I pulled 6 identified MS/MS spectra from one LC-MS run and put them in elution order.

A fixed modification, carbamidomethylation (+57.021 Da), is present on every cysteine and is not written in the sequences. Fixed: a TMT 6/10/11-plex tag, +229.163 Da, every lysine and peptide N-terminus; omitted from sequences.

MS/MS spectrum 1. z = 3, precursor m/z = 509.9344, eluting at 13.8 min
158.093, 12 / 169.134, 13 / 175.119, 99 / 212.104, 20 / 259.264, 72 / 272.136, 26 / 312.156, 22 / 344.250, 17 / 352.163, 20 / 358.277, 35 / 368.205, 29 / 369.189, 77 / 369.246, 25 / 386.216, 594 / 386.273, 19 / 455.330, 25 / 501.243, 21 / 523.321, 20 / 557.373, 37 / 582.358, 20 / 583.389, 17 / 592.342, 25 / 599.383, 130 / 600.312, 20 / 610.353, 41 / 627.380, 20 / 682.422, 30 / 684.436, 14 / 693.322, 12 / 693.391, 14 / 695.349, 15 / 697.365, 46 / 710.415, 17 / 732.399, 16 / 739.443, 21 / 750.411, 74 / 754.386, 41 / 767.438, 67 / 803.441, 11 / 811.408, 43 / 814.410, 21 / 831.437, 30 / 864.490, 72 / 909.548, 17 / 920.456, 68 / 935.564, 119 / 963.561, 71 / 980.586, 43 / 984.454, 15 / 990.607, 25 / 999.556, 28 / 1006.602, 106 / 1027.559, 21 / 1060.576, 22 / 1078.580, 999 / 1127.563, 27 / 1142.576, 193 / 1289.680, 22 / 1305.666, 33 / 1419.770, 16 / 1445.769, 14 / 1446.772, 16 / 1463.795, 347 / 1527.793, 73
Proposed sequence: RPGSM[Oxidation]GPVDPNR
Probability correct: 99%
Molecular formula: C60[13C]4H107N20[15N]O20S
Precursor error: -0.8 ppm
Explained intensity: 44%
Protein match: Large ribosomal subunit protein uL3 (rplC, P42920)
Organism: Bacillus subtilis
Marked peaks:
158.093 y1-NH3+
175.119 y1+
272.136 y2-NH3+
312.156 internal PVD
358.277 a1+
368.205 y3-H2O+
369.189 y3-NH3+
386.216 y3+
386.273 b1+
455.330 a2+
501.243 y4+
523.321 b3-NH3+
599.383 a4+
600.312 y5+
610.353 b4-NH3+
627.380 b4+
697.365 y6+
710.415 b5-CH4SO+
754.386 y7+
767.438 b6-CH4SO+
803.441 a6+
814.410 b6-NH3+
831.437 b6+
864.490 b7-CH4SO+
963.561 b8-CH4SO+
1027.559 b8+
1142.576 b9+
1289.680 b11-CH4SO+
1527.793 p+

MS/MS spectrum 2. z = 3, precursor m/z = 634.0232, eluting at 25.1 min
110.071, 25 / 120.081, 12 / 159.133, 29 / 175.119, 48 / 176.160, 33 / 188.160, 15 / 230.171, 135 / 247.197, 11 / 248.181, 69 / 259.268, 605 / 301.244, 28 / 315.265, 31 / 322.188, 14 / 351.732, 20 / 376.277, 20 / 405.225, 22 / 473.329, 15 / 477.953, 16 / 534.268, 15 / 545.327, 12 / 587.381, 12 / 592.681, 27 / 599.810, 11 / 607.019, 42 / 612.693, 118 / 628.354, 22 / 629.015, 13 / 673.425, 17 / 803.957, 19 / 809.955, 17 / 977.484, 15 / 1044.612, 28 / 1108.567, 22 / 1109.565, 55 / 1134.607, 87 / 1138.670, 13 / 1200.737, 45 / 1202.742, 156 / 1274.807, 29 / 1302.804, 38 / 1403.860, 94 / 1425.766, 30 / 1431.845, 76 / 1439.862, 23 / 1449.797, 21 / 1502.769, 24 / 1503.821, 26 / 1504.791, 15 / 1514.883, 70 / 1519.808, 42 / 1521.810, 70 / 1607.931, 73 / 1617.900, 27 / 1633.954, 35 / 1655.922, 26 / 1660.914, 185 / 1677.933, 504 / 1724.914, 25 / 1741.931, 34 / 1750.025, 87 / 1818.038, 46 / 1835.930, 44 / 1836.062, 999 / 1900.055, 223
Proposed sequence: KDKNEEM[Oxidation]FR
Probability correct: 90%
Molecular formula: C74[13C]12H141N18[15N]3O24S
Precursor error: -0.8 ppm
Explained intensity: 20%
Protein match: Leucine dehydrogenase (yqiT, P54531)
Organism: Bacillus subtilis
Marked peaks:
120.081 immonium F
175.119 y1+
230.171 tag ion
322.188 y2+
351.732 b2++
405.225 y3-CH4SO+
534.268 y4-CH4SO+
587.381 b4++
599.810 y7++
612.693 p-CH4SO+++
628.354 p-NH3+++
1134.607 y7-CH4SO+
1274.807 a5+
1302.804 b5+
1431.845 b6+
1514.883 b7-CH4SO+
1900.055 p+

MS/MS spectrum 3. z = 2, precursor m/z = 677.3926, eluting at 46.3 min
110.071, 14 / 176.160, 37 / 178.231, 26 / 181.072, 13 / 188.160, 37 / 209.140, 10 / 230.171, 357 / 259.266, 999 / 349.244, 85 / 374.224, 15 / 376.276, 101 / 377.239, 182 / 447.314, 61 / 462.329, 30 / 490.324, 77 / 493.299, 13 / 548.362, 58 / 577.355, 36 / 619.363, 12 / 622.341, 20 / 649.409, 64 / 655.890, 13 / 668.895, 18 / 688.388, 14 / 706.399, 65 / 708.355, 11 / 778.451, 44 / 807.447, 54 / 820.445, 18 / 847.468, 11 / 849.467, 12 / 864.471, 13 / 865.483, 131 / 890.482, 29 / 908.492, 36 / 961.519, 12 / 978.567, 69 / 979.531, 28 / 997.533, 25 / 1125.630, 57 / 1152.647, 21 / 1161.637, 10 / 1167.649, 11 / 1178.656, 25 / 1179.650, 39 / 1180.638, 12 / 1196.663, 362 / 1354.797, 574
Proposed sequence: GSFTLNEK
Probability correct: 90%
Molecular formula: C55[13C]8H102N12[15N]2O18
Precursor error: +0.1 ppm
Explained intensity: 13%
Protein match: Calcium-transporting ATPase (yloB, O34431)
Organism: Bacillus subtilis
Marked peaks:
230.171 tag ion
374.224 b2+
376.276 y1+
493.299 a3+
619.363 y3+
622.341 b4+
849.467 b6+

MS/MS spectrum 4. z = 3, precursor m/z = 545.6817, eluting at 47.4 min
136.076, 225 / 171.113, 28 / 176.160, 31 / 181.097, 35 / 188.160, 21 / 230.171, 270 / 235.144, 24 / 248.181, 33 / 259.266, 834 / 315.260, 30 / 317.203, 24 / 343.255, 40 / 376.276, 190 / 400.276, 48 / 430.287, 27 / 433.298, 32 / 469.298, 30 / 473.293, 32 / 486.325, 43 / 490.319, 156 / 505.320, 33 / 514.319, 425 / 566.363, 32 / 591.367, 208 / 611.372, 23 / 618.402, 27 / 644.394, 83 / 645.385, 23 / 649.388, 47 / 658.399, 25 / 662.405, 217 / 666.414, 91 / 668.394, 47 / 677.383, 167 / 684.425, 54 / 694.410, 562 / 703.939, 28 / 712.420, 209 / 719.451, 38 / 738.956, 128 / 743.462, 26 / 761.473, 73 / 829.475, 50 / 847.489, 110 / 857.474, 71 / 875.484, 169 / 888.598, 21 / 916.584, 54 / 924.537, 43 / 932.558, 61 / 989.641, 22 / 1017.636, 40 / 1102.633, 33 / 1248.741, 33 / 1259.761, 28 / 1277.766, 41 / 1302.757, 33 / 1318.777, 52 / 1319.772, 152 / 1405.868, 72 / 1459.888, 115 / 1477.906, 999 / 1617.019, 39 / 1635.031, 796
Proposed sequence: SLKETLEK
Probability correct: 90%
Molecular formula: C65[13C]12H134N13[15N]3O21
Precursor error: +0.6 ppm
Explained intensity: 20%
Protein match: Large ribosomal subunit protein bL9 (rplI, P37437)
Organism: Bacillus subtilis
Marked peaks:
230.171 tag ion
317.203 b1+
376.276 y1+
430.287 b2+
505.320 y2+
618.402 y3+
719.451 y4+
888.598 a4+
916.584 b4+
989.641 a5+
1017.636 b5+
1259.761 b7+
1635.031 p+

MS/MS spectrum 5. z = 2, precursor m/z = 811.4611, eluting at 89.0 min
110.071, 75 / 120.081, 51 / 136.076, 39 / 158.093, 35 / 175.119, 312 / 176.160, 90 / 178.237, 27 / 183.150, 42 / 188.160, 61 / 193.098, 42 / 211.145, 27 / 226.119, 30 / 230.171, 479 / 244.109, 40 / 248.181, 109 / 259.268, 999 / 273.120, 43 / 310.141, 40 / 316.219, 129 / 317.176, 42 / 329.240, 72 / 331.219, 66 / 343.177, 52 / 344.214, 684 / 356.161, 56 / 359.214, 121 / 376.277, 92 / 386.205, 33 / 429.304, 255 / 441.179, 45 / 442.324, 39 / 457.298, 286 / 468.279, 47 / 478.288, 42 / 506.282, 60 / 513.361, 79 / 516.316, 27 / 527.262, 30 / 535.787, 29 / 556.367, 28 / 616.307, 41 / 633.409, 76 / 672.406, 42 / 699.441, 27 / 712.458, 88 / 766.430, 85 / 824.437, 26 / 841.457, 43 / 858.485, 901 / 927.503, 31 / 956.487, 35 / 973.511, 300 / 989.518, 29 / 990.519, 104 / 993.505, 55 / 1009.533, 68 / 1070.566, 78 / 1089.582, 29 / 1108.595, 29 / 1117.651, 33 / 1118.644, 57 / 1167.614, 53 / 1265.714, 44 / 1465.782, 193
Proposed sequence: EFPLTGDVIFVR
Probability correct: 90%
Molecular formula: C74[13C]4H121N16[15N]O20
Precursor error: -0.1 ppm
Explained intensity: 18%
Protein match: Putative Na(+)/H(+) antiporter YjbQ (cpaA, O31615)
Organism: Bacillus subtilis
Marked peaks:
120.081 immonium F
158.093 y1-NH3+
175.119 y1+
230.171 tag ion
331.219 a1+
359.214 b1+
478.288 a2+
506.282 b2+
633.409 y5+
989.518 b7+
1070.566 b8-H2O+

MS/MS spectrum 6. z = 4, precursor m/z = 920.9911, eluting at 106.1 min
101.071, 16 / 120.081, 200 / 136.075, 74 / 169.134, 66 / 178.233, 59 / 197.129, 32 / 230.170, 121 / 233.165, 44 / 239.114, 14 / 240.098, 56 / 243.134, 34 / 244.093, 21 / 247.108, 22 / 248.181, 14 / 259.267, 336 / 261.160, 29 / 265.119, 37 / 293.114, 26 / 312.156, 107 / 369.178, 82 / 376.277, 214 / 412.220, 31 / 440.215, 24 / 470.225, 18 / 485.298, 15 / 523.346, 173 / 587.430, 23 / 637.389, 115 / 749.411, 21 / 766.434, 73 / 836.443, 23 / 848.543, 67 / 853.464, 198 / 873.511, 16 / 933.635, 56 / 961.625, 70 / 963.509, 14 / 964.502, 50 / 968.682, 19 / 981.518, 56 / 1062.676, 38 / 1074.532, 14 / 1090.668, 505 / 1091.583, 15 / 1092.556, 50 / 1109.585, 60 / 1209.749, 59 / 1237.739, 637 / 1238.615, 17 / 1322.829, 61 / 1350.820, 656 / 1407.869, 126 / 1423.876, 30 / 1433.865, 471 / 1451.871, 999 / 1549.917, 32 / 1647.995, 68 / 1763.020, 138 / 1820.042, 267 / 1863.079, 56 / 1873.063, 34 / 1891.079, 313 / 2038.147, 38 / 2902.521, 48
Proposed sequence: KFNIEFITPVDGAFLEYEQQSENFK
Probability correct: 99%
Molecular formula: C163[13C]12H261N34[15N]3O49
Precursor error: -0.8 ppm
Explained intensity: 89%
Protein match: DNA-directed RNA polymerase subunit epsilon (rpoY, O31718)
Organism: Bacillus subtilis
Marked peaks:
101.071 immonium Q
120.081 immonium F
136.075 immonium Y
169.134 internal PV-CO
197.129 internal PV
230.170 tag ion
233.165 internal FI-CO
243.134 internal IE
244.093 internal EN
261.160 internal FI
265.119 internal EY-CO
293.114 internal EY
312.156 internal PVD
369.178 internal PVDG
376.277 y1+
440.215 internal PVDGA
523.346 y2+
587.430 b1+
637.389 y3+
749.411 y4-NH3+
766.434 y4+
836.443 y5-NH3+
848.543 b3+
853.464 y5+
933.635 a4+
961.625 b4+
963.509 y6-H2O+
964.502 y6-NH3+
981.518 y6+
1062.676 a5+
1090.668 b5+
1092.556 y7-NH3+
1109.585 y7+
1209.749 a6+
1237.739 b6+
1238.615 y8+
1322.829 a7+
1350.820 b7+
1423.876 a8+
1433.865 b8-H2O+
1451.871 b8+
1647.995 b10+
1763.020 b11+
1820.042 b12+
1863.079 a13+
1873.063 b13-H2O+
1891.079 b13+
2038.147 b14+

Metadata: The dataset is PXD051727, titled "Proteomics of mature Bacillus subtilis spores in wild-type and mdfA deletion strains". The sample was taken from Bacillus subtilis PY79. Recorded for this sample: strain: PY79; material: mature spores; extract: high pH reversed-phase peptide fraction; fraction: 5. The proteins underwent trypsin digestion. Recorded on Orbitrap Fusion.